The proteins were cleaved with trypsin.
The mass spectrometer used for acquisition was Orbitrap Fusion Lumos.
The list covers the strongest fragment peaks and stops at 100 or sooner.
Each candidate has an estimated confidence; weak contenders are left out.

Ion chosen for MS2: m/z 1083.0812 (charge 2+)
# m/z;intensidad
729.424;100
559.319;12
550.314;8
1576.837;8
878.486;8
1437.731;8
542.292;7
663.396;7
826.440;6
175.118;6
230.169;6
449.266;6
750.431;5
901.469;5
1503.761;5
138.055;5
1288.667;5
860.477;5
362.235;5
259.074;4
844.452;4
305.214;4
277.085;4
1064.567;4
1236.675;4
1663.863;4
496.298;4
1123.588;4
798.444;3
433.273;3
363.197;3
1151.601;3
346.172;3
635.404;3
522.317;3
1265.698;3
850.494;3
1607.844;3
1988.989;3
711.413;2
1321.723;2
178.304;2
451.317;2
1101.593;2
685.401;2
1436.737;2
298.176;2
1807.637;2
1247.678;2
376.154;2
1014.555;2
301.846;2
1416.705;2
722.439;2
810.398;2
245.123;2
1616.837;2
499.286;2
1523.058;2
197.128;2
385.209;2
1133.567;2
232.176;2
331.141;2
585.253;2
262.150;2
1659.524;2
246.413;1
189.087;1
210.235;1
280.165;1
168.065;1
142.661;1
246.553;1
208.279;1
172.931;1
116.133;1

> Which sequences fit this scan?
[TMTpro]-GSTLSQWSLGN[Deamidated]GIPVTSR, 0.99

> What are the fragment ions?
175.12 y1 | 262.15 y2 | 363.20 y3 | 559.32 y5 | 729.42 y7 | 844.45 y8 | 901.47 y9 | 1014.56 y10 | 1101.59 y11 | 362.24 b1 | 449.27 b2 | 550.31 b3 | 663.40 b4 | 750.43 b5 | 878.49 b6 | 1064.57 b7 | 1151.60 b8 | 1436.74 b11 | 245.12 y2-NH3 | 346.17 y3-NH3 | 542.29 y5-NH3 | 711.41 y7-H2O | 826.44 y8-H2O | 860.48 b6-H2O | 522.32 a3 | 635.40 a4 | 722.44 a5 | 850.49 a6 | 189.09 int(ST) | 197.13 int(PV) | 280.17 int(PVT-H2O) | 298.18 int(PVT) | 385.21 int(PVTS) | 305.21 intact tag

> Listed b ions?
b1, b2, b3, b4, b5, b6, b7, b8 and b11.

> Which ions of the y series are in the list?
y1, y2, y3, y5, y7, y8, y9, y10 and y11.

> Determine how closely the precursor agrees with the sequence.
Computed m/z 1083.0797, giving +1.4 ppm error.